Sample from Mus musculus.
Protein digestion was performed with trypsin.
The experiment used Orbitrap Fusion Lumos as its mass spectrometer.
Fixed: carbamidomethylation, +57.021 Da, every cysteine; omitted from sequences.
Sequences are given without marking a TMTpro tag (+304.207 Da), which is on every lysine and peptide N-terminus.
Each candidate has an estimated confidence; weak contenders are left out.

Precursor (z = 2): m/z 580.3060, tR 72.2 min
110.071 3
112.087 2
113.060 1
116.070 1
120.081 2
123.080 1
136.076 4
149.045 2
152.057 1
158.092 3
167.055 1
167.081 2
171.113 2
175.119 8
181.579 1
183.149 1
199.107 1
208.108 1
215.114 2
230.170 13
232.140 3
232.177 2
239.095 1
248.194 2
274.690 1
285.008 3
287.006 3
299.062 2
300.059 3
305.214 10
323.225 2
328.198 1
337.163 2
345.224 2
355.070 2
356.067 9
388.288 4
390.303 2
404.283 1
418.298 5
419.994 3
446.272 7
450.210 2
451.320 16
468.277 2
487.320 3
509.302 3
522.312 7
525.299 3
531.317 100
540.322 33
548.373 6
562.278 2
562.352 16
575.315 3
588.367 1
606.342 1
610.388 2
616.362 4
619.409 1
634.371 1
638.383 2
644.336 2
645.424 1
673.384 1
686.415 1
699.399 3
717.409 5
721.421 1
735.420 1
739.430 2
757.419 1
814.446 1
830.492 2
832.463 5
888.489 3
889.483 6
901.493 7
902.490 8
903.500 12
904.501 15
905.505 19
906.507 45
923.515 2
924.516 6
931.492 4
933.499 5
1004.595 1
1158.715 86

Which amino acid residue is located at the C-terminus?
R, arginine.

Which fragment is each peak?
112.087 R-NH3 immonium, 158.092 y_1-NH3, 175.119 y_1, 215.114 y_2-NH3, 232.140 y_2, 305.214 cleaved tag, 328.198 y_3-NH3, 345.224 y_3, 390.303 a_1, 418.298 b_1, 446.272 y_4, 487.320 b_2-H3PO4, 531.317 prec-H3PO4++, 575.315 y_5, 616.362 b_3-H3PO4, 644.336 y_6-H3PO4, 717.409 b_4-H3PO4, 830.492 b_5-H3PO4

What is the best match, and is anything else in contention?
LS[+79.9663]ETLGR
Reliability: 0.98

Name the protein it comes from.
LIM and senescent cell antigen-like-containing domain protein 1 (Lims1, Q99JW4), residues 318 to 324.

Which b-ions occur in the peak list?
b1.

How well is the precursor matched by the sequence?
Against the calculated m/z of 580.3058, the error is +0.3 ppm.

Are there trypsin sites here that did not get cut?
Zero missed sites.